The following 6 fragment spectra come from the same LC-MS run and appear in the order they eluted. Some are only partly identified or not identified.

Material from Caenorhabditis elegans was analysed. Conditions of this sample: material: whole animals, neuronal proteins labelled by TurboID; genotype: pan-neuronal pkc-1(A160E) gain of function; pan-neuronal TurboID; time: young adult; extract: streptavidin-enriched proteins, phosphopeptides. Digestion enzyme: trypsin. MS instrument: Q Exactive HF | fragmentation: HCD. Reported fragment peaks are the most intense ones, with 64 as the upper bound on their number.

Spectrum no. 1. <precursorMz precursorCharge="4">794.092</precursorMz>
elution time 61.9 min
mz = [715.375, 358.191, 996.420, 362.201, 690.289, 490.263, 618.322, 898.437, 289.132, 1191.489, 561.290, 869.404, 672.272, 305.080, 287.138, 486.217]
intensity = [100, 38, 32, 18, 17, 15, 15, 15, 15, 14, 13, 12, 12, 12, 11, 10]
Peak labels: 715.375 y7; 358.191 y7²⁺; 996.420 y10; 362.201 y3; 690.289 b6; 490.263 y4; 618.322 y6; 898.437 y10-H3PO4; 289.132 C[+57.0215]K internal; 1191.489 b11; 869.404 y17-H3PO4²⁺; 672.272 b6-H2O; 287.138 QTG internal; 486.217 b9-H2O²⁺
Best candidate: DATC[+57.0215]KNPTTSDFHTKEDQTGGS[+79.9663]PGAQSQK
How sure: strong, 90%
Share of listed intensity explained: 93%
Order taken from the database: D1-N6, P7-D11, F12-T19, G20-S22, G24-A25, S27-K29

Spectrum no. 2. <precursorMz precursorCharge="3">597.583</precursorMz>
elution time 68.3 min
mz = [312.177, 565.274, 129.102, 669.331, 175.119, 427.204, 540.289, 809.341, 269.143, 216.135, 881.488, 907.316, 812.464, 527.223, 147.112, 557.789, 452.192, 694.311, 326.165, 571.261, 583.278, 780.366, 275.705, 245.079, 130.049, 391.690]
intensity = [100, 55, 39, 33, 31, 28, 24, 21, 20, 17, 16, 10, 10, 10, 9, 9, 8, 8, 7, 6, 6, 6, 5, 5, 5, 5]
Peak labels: 312.177 y2; 565.274 b5-H3PO4; 669.331 y5; 175.119 y1; 427.204 y3; 540.289 y4; 809.341 b7-H3PO4; 907.316 b7; 452.192 b4-H3PO4; 694.311 b6-H3PO4; 326.165 y5-H2O²⁺; 780.366 y6-NH3; 245.079 ED internal
Best candidate: [-17.0265]-QRDS[+79.9663]IEDSQEIDHR
How sure: strong, 95%
Share of listed intensity explained: 68%
Order taken from the database: Q1-D7, S8-Q9

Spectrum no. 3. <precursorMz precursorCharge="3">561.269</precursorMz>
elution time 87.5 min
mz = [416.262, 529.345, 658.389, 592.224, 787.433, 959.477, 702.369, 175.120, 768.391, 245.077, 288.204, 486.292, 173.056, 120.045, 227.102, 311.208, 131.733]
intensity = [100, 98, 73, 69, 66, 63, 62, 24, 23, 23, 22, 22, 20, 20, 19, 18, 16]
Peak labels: 416.262 y3; 529.345 y4; 658.389 y5; 592.224 b5-H2O; 787.433 y6; 959.477 y8; 175.120 y1; 245.077 DE internal; 288.204 y2; 173.056 GD internal
Best candidate: NRS[+79.9663]ATLGDEEIQLR
How sure: moderate, 80%
Close rivals: NRSAT[+79.9663]LGDEEIQLR, very weak, 15%
Localization is not certain.

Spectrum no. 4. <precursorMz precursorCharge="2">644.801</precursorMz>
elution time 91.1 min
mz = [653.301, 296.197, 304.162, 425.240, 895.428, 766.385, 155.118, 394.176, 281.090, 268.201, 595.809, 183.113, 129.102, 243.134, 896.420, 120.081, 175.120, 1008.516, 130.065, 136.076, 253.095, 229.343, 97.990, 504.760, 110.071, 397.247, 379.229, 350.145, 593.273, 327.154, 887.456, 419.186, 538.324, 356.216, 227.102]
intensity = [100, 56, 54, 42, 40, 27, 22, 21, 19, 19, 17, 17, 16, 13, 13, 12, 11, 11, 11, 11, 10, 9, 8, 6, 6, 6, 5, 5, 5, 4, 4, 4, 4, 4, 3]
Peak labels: 653.301 y5; 296.197 b3-H3PO4; 304.162 y2; 425.240 b4-H3PO4; 895.428 y7; 766.385 y6; 394.176 b3; 281.090 b2; 595.809 parent-H3PO4²⁺; 183.113 b2-H3PO4; 243.134 LE internal; 175.120 y1; 1008.516 y8; 253.095 a2; 504.760 y8²⁺; 110.071 H immonium; 350.145 PHD internal; 327.154 y5²⁺; 887.456 b8-H3PO4; 419.186 y3; 538.324 b5-H3PO4; 356.216 LLE internal
Best candidate: S[+79.9663]LLELPHDER
How sure: very strong, 99%
Share of listed intensity explained: 77%
Order taken from the database: S1-L2, P6-H7

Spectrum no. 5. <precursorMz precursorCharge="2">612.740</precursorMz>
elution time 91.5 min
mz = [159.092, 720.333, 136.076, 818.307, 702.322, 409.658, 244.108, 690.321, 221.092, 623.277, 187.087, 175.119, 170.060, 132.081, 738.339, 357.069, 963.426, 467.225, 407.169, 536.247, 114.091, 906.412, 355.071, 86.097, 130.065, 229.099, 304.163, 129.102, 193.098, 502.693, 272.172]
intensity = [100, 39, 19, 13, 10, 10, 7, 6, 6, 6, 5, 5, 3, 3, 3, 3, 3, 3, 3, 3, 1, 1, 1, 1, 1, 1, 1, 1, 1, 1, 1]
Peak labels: 159.092 W immonium; 720.333 y6-H3PO4; 136.076 Y immonium; 818.307 y6; 409.658 y6²⁺; 244.108 GW internal; 221.092 b2; 623.277 y5-H3PO4; 175.119 y1; 963.426 y8-H3PO4; 467.225 y3; 407.169 b3; 536.247 y4-H3PO4; 906.412 y7-H3PO4; 304.163 y2; 193.098 a2; 502.693 y7²⁺
Best candidate: YGWPSS[+79.9663]YER
How sure: moderate, 75%
Close rivals: YGWPS[+79.9663]SYER, very weak, 20%
Localization is not certain.

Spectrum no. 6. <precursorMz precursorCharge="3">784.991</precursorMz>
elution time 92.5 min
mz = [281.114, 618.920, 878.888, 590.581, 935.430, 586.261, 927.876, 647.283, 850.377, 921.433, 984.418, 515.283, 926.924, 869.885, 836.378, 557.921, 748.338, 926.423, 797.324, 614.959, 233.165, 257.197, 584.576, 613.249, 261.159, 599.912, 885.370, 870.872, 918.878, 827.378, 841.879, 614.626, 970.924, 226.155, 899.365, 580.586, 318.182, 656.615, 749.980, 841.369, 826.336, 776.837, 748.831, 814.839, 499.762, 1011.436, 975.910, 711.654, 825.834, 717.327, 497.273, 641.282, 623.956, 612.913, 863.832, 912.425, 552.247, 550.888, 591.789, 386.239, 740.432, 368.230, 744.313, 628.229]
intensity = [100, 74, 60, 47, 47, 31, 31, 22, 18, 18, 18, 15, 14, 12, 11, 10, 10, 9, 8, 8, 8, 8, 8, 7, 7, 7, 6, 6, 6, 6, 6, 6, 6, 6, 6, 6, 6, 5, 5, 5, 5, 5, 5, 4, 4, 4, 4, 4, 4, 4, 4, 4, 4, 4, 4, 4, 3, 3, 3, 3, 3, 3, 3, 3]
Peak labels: 926.924 b17²⁺ 13C; 869.885 b16²⁺; 748.338 y14-H3PO4²⁺; 926.423 b17²⁺; 797.324 y14²⁺; 841.369 b15²⁺; 826.336 y15²⁺ 13C; 776.837 y15-H3PO4²⁺; 825.834 y15²⁺
Best candidate: [+42.0106]-LC[+57.0215]QVC[+57.0215]GAEGPEPHFGGIS[+79.9663]C[+57.0215]R
How sure: weak, 55%
Close rivals: AY[+79.9663]ADSGRTFDDEFSTRFC[+57.0215]K, very weak, 10%; another sequence or form, very weak, 35%
The fragments do not clearly separate these candidates.